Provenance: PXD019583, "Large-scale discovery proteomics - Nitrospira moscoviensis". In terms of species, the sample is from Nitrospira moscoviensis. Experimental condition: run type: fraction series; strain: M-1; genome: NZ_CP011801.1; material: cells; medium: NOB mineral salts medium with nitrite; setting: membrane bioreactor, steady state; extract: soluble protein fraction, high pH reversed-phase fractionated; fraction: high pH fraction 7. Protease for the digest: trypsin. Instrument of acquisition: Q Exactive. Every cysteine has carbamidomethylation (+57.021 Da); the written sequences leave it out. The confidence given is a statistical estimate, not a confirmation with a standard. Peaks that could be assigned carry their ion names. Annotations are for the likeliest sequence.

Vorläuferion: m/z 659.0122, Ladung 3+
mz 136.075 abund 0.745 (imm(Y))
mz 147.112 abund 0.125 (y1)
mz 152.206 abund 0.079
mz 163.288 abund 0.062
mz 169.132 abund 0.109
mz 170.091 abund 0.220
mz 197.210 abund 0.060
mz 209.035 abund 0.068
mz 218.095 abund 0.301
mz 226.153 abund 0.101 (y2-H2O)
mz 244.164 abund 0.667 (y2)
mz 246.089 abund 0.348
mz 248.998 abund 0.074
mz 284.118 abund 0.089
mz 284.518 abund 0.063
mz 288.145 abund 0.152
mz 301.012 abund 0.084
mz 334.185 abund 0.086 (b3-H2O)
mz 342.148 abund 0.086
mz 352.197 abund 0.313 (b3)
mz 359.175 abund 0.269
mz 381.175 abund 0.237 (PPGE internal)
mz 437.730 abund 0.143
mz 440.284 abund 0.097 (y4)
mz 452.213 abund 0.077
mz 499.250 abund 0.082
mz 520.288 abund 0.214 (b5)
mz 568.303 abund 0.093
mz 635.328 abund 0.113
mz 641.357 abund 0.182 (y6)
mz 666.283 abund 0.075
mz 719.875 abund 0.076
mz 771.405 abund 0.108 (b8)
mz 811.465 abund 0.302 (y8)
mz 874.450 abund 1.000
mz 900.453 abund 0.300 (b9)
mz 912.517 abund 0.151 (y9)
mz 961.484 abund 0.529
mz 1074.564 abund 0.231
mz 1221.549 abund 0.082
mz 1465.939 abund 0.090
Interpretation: TIHPAPPGEYTGLSNPVPK (99%)
Mods: none
Formula: C90H139N23O27
Bonds covered: 10 of 18
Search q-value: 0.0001
Protein match: Putative Cytochrome c (NITMOv2_0739, A0A0K2G8B3)